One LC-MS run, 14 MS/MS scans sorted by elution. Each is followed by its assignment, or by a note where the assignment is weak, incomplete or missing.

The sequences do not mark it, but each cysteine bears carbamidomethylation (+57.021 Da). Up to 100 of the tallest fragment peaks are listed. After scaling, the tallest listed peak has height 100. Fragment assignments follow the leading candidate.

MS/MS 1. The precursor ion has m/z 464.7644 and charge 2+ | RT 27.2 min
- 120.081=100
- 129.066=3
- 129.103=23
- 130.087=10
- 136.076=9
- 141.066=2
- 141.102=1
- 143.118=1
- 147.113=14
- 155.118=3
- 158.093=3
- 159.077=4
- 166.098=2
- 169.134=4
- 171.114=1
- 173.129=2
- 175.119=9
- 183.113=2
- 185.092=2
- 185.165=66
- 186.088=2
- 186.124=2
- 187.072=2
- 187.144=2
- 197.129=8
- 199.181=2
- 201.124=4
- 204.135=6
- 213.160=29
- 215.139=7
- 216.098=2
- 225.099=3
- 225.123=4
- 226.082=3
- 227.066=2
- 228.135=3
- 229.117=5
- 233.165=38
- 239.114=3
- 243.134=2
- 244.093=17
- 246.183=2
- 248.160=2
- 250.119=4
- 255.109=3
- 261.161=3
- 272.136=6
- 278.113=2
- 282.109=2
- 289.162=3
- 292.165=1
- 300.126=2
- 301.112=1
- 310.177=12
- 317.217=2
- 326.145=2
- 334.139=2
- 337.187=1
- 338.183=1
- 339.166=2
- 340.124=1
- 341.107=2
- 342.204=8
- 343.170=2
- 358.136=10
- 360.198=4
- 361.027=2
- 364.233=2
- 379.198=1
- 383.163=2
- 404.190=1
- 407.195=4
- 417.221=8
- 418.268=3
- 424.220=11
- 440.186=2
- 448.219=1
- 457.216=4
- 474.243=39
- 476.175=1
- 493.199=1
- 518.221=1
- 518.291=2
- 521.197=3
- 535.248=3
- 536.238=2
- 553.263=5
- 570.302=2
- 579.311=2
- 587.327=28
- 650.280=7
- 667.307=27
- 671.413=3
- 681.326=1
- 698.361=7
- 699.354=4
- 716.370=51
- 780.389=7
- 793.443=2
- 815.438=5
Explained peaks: a2 = 185.165 | y7 = 716.370 | y5 = 474.243 | b2 = 213.160 | y6 = 587.327 | y1 = 175.119 | y4 = 417.221 | b3 = 342.204 | y7-H2O = 698.361 | y2-NH3 = 272.136 | y8 = 815.438 | y5-NH3 = 457.216 | y3 = 360.198 | y1-NH3 = 158.093 | int LGG = 228.135 | y2 = 289.162 | int GGA = 186.088 | y6-NH3 = 570.302 | y3-NH3 = 343.170
Candidates, best first:
1. LVELGGANR (confidence 99%)

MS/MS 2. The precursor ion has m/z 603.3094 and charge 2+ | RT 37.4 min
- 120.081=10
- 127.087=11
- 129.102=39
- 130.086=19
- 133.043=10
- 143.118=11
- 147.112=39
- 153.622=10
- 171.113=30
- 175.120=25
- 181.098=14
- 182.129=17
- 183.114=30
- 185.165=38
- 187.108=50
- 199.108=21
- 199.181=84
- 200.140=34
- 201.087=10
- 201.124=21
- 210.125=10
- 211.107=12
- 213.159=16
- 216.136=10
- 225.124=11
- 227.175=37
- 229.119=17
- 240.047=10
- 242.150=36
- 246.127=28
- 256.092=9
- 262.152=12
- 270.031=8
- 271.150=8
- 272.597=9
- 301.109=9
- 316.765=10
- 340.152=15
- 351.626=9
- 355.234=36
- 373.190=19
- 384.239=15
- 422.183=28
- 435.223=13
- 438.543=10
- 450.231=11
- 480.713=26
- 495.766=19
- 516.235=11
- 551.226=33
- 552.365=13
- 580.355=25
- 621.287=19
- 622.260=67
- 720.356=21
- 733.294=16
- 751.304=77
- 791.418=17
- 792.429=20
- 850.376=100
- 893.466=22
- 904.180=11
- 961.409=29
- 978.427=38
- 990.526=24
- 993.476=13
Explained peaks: y7 = 850.376 | a2 = 199.181 | y6 = 751.304 | y5 = 622.260 | y8 = 978.427 | b2 = 227.175 | b3 = 355.234 | y4 = 551.226 | y8-NH3 = 961.409 | y3 = 422.183 | y8-H2O++ = 480.713 | y1 = 175.120 | y6-H2O = 733.294 | y2 = 262.152 | C(cam) immonium = 133.043
Candidates, best first:
1. LLQVEAECSR as its M+1 isotope (confidence 90%)

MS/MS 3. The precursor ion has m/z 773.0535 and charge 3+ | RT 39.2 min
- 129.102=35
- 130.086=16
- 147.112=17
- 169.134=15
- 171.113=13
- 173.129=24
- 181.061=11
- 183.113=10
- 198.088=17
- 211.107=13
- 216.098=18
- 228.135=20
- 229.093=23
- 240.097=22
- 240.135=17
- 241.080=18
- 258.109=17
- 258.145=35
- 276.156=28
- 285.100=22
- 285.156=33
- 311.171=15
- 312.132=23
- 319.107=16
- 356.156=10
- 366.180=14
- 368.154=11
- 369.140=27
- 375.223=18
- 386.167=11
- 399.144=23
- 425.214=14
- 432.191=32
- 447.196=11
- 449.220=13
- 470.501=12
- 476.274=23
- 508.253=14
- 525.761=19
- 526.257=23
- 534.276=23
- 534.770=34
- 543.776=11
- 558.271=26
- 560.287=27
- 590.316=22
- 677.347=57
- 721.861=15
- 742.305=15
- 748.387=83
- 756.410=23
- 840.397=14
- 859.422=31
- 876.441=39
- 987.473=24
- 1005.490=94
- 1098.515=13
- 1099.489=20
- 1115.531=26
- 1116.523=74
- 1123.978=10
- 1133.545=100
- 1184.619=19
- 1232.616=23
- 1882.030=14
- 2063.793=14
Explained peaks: y10 = 1133.545 | y9 = 1005.490 | y7 = 748.387 | y10-NH3 = 1116.523 | y6 = 677.347 | y8 = 876.441 | y1-H2O = 129.102 | y2-H2O = 258.145 | b3 = 285.156 | b4 = 432.191 | y8-NH3 = 859.422 | y2 = 276.156 | b5 = 560.287 | y10-H2O = 1115.531 | y10-H2O++ = 558.271 | y9-H2O = 987.473 | y11 = 1232.616 | y4 = 476.274 | b7 = 756.410 | b10-H2O++ = 534.276 | int NN = 229.093 | y5 = 590.316 | int VQ = 228.135 | b11 = 1184.619 | y3 = 375.223 | int NT = 216.098 | y1 = 147.112 | int NT-H2O = 198.088 | int QQ[Deamidated] = 258.109 | y1-NH3 = 130.086 | int GNM[Oxidation] = 319.107 | int PVN = 311.171 | int PVNN = 425.214 | y7-NH3++ = 366.180 | b2 = 171.113 | int QQ[Deamidated]Q = 386.167
Candidates, best first:
1. LGNM[Oxidation]KPVNNTVQQ[Deamidated]QASNTVEK (confidence 98%)

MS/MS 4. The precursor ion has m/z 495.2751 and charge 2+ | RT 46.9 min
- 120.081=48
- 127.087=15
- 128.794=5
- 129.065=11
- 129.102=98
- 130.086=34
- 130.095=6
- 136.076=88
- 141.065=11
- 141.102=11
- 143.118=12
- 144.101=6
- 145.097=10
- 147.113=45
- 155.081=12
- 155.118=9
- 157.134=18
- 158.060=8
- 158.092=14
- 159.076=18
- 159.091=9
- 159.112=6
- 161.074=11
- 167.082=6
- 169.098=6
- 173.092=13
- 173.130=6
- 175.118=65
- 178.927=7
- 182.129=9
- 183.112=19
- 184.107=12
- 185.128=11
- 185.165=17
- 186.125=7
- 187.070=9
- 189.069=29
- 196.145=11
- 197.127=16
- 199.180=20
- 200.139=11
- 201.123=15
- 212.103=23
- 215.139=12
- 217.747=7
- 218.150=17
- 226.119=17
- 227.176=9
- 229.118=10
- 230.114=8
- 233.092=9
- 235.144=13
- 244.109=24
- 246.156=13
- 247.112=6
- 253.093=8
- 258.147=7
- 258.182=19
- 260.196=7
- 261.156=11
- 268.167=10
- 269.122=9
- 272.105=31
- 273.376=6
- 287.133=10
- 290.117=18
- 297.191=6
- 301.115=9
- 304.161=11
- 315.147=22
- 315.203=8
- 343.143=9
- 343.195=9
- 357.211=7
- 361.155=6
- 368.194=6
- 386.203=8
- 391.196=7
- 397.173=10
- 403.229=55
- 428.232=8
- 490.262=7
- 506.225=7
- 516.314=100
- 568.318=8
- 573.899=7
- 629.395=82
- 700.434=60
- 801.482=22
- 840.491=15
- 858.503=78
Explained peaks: y4 = 516.314 | y5 = 629.395 | y8 = 858.503 | y1 = 175.118 | y6 = 700.434 | y3 = 403.229 | b3-H2O = 272.105 | b2 = 189.069 | int GTA-H2O = 212.103 | y7 = 801.482 | b3 = 290.117 | y8-H2O = 840.491 | y1-NH3 = 158.092 | a2 = 161.074 | y2 = 304.161 | y2-NH3 = 287.133 | b4-H2O = 343.143 | int GTAL = 343.195 | y5++ = 315.203 | y3-NH3 = 386.203 | int GTA = 230.114 | b4 = 361.155
Candidates, best first:
1. MGTALIVER (confidence 99%)

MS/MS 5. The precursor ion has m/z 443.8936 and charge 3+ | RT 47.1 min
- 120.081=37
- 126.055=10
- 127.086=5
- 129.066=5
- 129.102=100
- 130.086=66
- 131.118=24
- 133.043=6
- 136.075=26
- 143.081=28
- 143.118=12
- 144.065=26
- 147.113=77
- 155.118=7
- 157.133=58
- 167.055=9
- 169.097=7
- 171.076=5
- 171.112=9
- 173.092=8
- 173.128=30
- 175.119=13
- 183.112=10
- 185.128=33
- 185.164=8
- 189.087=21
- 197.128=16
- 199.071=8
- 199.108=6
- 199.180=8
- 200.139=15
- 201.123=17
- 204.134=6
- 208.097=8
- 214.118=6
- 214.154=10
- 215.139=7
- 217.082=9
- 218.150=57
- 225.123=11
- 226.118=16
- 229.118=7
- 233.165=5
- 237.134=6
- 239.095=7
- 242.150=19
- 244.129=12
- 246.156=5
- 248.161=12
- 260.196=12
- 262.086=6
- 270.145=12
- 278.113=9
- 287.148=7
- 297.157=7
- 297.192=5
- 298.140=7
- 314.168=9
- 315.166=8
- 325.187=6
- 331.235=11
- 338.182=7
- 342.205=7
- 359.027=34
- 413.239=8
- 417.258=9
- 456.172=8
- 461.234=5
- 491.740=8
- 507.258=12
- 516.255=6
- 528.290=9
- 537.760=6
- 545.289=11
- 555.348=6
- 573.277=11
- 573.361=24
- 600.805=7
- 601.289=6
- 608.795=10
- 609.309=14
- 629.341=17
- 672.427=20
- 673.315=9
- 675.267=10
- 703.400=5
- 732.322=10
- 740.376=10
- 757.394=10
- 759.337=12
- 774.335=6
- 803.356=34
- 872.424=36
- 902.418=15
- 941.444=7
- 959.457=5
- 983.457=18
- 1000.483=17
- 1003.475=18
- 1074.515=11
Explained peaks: y1-H2O = 129.102 | y1 = 147.113 | y1-NH3 = 130.086 | a2 = 157.133 | y7 = 803.356 | b2 = 185.128 | y9 = 1003.475 | int AAT-H2O = 226.118 | y8 = 902.418 | y2 = 248.161 | int AAT = 244.129 | y10 = 1074.515 | y11++ = 573.277 | y12++ = 608.795 | y6 = 732.322 | int AAAT = 315.166 | int AAA = 214.118 | y10++ = 537.760
Candidates, best first:
1. LAAATVAMETTTK and a sodium ion in place of a proton (+21.982 Da), position not fixed by the fragments (confidence 90%)

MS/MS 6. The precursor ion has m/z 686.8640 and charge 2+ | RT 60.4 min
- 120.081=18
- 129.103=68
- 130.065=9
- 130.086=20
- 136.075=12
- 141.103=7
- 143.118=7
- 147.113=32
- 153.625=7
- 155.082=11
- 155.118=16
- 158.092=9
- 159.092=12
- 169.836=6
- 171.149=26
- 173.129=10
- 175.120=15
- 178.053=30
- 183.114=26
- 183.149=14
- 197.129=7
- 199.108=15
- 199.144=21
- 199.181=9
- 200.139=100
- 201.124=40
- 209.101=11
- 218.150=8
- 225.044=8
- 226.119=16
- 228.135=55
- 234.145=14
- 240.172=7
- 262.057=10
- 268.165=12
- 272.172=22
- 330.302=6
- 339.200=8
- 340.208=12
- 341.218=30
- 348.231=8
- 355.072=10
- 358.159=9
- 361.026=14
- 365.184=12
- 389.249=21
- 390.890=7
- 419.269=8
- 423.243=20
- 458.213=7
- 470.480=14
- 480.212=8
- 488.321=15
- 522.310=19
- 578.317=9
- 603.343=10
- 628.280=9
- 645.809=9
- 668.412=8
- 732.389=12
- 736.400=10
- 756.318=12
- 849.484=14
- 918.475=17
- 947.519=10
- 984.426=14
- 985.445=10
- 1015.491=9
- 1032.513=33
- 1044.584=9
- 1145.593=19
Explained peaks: a2 = 200.139 | y1-H2O = 129.103 | b2 = 228.135 | y8 = 1032.513 | y1 = 147.113 | b3 = 341.218 | y3 = 389.249 | y1-NH3 = 130.086 | y9 = 1145.593 | y7 = 918.475 | y4 = 488.321 | y6 = 732.389 | W immonium = 159.092 | y5 = 603.343 | y8-NH3 = 1015.491
Candidates, best first:
1. NLINWEDVNKK (confidence 99%)

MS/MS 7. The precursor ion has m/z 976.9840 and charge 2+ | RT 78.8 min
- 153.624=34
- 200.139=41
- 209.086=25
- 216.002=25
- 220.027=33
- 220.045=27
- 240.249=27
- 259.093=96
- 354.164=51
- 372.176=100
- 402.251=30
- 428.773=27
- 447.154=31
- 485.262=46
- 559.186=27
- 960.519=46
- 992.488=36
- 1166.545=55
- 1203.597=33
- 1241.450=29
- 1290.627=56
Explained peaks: b3 = 372.176 | b2 = 259.093 | y14-CH4SO = 1290.627 | y12 = 1166.545 | b3-H2O = 354.164 | b4 = 485.262 | y10 = 992.488 | y13-CH4SO = 1203.597 | y4 = 402.251
Candidates, best first:
1. EEILLSTSSGSGLM[Oxidation]EGAVR as its M+1 isotope (confidence 90%)

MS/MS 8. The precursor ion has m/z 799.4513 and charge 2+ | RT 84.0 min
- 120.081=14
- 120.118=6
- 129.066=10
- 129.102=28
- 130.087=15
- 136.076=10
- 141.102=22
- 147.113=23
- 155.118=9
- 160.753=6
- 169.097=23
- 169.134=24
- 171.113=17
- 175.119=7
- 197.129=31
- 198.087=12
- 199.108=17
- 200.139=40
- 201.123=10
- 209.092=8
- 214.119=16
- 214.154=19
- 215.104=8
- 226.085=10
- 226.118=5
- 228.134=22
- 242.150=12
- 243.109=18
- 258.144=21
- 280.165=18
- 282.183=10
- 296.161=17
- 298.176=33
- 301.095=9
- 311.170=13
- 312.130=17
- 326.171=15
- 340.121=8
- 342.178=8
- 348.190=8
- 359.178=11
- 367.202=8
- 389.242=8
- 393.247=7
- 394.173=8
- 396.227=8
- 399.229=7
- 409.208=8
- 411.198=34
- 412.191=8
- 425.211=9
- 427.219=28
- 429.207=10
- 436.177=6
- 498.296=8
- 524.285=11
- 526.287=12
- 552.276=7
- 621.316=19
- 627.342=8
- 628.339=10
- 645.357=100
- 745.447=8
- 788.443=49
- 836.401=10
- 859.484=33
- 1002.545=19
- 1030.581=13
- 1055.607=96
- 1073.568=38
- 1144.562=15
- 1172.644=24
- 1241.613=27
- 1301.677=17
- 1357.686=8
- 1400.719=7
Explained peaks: y6 = 645.357 | y10 = 1055.607 | b4-H2O = 411.198 | int SIP = 298.176 | y8 = 859.484 | y1-H2O = 129.102 | y1 = 147.113 | int SIP-H2O = 280.165 | b2 = 214.119 | y1-NH3 = 130.087 | b5-H2O = 524.285 | b4 = 429.207 | y6-NH3 = 628.339 | y3 = 348.190 | y6-H2O = 627.342 | b3 = 342.178
Candidates, best first:
1. VNQSIPVTIPSLSNK as its M+1 isotope (confidence 99%)

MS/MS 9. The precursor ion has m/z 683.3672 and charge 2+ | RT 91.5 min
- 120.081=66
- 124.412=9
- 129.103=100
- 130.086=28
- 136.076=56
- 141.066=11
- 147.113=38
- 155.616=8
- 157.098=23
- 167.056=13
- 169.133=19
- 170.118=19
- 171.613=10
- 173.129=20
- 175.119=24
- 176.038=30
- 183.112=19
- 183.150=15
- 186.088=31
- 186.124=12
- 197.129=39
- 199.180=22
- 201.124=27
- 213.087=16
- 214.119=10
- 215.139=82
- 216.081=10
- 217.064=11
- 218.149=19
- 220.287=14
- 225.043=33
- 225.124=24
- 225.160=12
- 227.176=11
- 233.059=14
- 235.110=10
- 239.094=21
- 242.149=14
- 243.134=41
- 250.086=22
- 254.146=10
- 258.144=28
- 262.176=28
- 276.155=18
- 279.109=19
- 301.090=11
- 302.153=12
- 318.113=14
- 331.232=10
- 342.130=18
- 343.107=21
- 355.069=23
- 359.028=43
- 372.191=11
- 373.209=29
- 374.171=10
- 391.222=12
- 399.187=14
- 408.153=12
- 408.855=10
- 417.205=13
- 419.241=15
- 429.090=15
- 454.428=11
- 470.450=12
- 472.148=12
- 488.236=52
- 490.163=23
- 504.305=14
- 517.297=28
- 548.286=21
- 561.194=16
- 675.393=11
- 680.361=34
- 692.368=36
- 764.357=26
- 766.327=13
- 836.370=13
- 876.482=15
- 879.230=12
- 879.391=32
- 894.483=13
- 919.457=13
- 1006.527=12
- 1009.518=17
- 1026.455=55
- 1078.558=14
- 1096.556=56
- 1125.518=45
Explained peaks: a2 = 129.103 | y10 = 1096.556 | Y immonium = 136.076 | y1 = 147.113 | y6 = 680.361 | y1-NH3 = 130.086 | y5 = 517.297 | y2-NH3 = 201.124 | b2 = 157.098 | y2 = 218.149 | y9 = 1009.518 | y8-H2O = 876.482 | y8 = 894.483 | y3 = 331.232
Candidates, best first:
1. GVISDTLYGEIAK (confidence 99%)

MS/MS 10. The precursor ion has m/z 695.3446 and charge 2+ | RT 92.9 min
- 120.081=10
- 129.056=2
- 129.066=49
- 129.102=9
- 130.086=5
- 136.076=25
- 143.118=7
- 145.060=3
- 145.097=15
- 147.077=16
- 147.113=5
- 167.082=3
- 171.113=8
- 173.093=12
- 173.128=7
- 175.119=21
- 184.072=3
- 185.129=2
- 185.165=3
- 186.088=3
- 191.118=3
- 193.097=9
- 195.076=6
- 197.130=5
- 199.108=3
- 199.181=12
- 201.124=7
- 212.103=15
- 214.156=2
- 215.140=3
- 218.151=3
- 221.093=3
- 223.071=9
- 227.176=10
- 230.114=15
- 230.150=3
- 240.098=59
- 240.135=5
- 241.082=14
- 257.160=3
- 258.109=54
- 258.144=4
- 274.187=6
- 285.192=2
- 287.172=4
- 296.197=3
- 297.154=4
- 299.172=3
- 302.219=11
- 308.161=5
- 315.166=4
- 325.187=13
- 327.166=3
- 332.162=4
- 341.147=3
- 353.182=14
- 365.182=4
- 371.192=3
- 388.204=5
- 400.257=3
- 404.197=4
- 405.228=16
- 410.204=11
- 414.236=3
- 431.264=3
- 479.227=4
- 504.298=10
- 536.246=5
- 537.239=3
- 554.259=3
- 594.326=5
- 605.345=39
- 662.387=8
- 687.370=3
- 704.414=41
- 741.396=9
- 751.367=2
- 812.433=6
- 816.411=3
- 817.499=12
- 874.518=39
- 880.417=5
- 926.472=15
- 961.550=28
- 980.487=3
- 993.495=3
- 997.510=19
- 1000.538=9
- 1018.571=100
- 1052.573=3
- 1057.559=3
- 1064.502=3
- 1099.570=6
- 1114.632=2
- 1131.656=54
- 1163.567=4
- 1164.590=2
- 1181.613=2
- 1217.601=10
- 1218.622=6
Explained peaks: Y immonium = 136.076 | y1 = 175.119 | y8 = 997.510 | b3-H2O = 212.103 | a2 = 145.097 | y7 = 926.472 | b3 = 230.114 | b2 = 173.093 | y10 = 1217.601 | F immonium = 120.081 | y5 = 741.396 | y6 = 812.433 | y4 = 594.326 | y3-NH3 = 414.236 | y8-NH3 = 980.487 | y3 = 431.264
Candidates, best first:
1. TAGYANAFYE[Methyl]IR (confidence 45%)
2. TAGYANAFYEIR[Methyl] (confidence 15%)

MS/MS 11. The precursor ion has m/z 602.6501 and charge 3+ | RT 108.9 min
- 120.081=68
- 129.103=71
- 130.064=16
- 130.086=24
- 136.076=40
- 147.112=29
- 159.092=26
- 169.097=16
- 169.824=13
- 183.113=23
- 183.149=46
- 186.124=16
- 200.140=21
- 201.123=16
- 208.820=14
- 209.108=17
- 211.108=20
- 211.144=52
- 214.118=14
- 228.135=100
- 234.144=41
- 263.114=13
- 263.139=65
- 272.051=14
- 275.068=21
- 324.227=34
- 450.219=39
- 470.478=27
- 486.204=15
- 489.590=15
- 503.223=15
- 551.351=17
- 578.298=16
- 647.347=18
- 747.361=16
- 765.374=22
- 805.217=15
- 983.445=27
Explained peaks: b2 = 228.135 | y1-H2O = 129.103 | y2 = 234.144 | y4 = 450.219 | int IPL = 324.227 | y1 = 147.112 | y9 = 983.445 | y1-NH3 = 130.086 | y7 = 765.374 | a2 = 200.140 | b2-NH3 = 211.108 | b5 = 551.351 | y7-H2O = 747.361
Candidates, best first:
1. LNIPLISASMDTVTDSK as its M+1 isotope (confidence 90%)

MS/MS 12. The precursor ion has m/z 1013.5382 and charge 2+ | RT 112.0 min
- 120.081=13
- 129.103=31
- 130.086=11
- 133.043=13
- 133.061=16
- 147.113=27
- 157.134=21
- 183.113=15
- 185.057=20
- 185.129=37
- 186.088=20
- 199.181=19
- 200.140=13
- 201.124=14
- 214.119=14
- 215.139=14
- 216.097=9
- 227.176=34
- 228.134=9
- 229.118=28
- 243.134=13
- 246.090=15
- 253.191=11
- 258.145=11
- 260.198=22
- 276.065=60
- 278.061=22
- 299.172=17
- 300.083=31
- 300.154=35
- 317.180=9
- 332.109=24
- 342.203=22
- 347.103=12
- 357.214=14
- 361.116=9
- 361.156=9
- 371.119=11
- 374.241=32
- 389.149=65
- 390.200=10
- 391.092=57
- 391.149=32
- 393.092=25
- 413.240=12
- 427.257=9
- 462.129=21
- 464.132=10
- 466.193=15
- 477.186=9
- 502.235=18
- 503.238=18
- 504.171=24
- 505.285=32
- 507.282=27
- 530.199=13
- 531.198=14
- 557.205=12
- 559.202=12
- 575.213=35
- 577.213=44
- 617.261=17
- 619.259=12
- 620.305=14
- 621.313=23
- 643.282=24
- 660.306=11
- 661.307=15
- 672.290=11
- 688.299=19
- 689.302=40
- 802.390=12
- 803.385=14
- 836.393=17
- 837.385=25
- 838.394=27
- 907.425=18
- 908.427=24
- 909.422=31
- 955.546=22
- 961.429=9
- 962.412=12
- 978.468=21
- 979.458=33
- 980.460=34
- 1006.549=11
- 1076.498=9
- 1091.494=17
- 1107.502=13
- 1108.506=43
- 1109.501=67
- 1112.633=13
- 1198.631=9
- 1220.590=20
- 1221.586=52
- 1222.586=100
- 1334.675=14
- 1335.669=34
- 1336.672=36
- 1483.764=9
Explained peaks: y1-H2O = 129.103 | y1 = 147.113 | y8 = 955.546 | b2 = 214.119 | y1-NH3 = 130.086 | y2-NH3 = 258.145 | y3 = 390.200 | y10 = 1198.631 | y13 = 1483.764
Candidates, best first:
1. VNNTLDGIENPIELLDQK as its M+1 isotope (confidence 30%)

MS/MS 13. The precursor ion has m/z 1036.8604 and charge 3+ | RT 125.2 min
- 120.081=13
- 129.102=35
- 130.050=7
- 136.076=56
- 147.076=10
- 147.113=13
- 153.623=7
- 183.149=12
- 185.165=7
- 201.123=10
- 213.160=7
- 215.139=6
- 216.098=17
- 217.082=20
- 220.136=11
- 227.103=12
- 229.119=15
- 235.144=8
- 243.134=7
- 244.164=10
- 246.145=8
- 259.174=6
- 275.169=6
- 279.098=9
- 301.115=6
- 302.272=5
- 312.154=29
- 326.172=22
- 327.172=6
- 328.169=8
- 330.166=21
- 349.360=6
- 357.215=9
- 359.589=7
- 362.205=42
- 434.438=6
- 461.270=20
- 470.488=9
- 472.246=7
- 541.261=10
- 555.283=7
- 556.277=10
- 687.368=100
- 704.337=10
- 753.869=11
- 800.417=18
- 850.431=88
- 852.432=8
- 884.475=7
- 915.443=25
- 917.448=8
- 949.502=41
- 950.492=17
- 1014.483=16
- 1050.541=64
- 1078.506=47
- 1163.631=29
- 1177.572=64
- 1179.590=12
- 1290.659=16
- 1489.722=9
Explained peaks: b10 = 1177.572 | Y immonium = 136.076 | b9 = 1078.506 | y1-H2O = 129.102 | int IDT-H2O = 312.154 | b8 = 915.443 | int PEV = 326.172 | int IDT = 330.166 | b7 = 800.417 | b11 = 1290.659 | y1 = 147.113 | b13++ = 753.869 | int PEVSQ = 541.261 | y2-NH3++ = 147.076 | b3 = 357.215 | b13-NH3 = 1489.722 | b4 = 472.246 | b5-H2O = 555.283
Candidates, best first:
1. KIDDTNIDYVIDTM[Oxidation]LTVYPEVSQKYK as its M+1 isotope (confidence 85%)

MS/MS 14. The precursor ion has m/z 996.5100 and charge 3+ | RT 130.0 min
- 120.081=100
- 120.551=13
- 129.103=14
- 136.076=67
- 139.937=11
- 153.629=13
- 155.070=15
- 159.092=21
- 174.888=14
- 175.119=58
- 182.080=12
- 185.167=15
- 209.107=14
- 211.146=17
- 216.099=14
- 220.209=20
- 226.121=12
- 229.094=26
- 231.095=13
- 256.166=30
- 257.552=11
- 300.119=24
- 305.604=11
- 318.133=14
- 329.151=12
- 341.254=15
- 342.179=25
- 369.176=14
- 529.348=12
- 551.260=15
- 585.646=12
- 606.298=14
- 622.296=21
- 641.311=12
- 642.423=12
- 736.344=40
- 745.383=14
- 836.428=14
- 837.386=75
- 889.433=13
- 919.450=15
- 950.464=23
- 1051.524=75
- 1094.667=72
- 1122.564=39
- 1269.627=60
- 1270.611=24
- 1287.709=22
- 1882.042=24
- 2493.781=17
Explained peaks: F immonium = 120.081 | y7 = 837.386 | y9 = 1051.524 | Y immonium = 136.076 | y11 = 1269.627 | y1 = 175.119 | y6 = 736.344 | y10 = 1122.564 | b3 = 256.166 | int TES-H2O = 300.119 | y8 = 950.464 | b12 = 1287.709 | y5 = 622.296 | y4 = 551.260 | int TN = 216.099 | int TES = 318.133 | a2 = 129.103
Candidates, best first:
1. VGVIDANVDKYITESLFATITNANFDR as its M+1 isotope (confidence 90%)

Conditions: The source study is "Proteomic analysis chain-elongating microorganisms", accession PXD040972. Sample details: organism: Clostridium kluyveri-dominated enrichment culture; material: cell pellet; medium: mineral medium. Peptides were produced with trypsin as the protease. Note that the data were acquired on Q Exactive with HCD fragmentation.